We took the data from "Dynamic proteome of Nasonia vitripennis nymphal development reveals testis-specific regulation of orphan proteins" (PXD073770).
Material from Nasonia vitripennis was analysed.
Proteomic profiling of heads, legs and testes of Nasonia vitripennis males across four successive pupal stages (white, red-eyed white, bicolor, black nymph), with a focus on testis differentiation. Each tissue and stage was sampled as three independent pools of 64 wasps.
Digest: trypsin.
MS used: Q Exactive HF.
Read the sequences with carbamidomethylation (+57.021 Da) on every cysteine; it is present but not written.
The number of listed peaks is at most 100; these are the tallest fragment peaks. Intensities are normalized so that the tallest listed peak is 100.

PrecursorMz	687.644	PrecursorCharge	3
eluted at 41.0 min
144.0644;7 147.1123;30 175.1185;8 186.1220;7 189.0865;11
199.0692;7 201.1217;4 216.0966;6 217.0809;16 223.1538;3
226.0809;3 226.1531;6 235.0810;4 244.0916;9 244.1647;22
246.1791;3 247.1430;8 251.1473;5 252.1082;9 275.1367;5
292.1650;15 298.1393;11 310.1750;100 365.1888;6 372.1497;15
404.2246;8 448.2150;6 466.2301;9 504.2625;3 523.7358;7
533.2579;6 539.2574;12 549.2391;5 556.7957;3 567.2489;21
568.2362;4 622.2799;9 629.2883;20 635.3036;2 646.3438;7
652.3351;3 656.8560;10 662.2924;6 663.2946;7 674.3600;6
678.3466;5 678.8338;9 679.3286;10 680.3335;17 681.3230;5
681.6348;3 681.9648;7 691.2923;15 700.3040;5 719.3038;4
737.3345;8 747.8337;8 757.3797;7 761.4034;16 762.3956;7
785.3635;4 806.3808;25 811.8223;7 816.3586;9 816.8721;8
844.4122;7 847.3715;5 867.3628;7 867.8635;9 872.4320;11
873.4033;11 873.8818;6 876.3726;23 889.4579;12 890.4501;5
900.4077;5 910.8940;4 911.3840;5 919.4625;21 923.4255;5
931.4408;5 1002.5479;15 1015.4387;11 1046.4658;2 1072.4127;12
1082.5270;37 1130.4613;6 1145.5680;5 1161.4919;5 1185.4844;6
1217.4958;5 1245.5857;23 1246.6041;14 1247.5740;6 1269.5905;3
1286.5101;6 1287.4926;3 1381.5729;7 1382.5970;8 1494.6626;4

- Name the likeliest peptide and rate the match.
  DTVNHIGYDDSSKGFDYK, confident

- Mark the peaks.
    310.1750 y2
  147.1123 y1
  876.3726 b16++
  567.2489 b5
  629.2883 y5
  680.3335 b6
  217.0809 b2
  292.1650 y2-H2O
  691.2923 y12++
  298.1393 b3-H2O
  189.0865 a2
  1015.4387 b9
  466.2301 y8++
  816.3586 y14++
  867.8635 b16-NH3++
  252.1082 int NH
  747.8337 y13++
  867.3628 b16-H2O++
  844.4122 y7
  681.9648 precursor-NH3+++
  523.7358 y9++
  1381.5729 y12
  757.3797 y6
  663.2946 b6-NH3
  199.0692 b2-H2O
  186.1220 int KG
  365.1888 int NHI
  1286.5101 b12-H2O
  1130.4613 b10
  448.2150 int KGFD
  251.1473 int HI
  931.4408 y8
  1217.4958 b11
  900.4077 b8
  1161.4919 y10
  549.2391 b5-H2O
  1494.6626 y13
  201.1217 int TV
  1287.4926 b12-NH3
  652.3351 a6
  681.6348 precursor-H2O+++
  223.1538 int HI-CO
  1046.4658 y9

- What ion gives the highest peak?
  m/z 310.1750 is y2: the last 2 residues (YK), charge 1+.

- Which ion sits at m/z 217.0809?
  The signal at m/z 217.0809 is annotated b2: the first 2 residues (DT), charge 1+.

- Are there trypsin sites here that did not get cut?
  Total missed: 1 (after K13).

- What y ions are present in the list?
  y1, y2, y5, y6, y7, y8, y9, y10, y12, y13 and y14.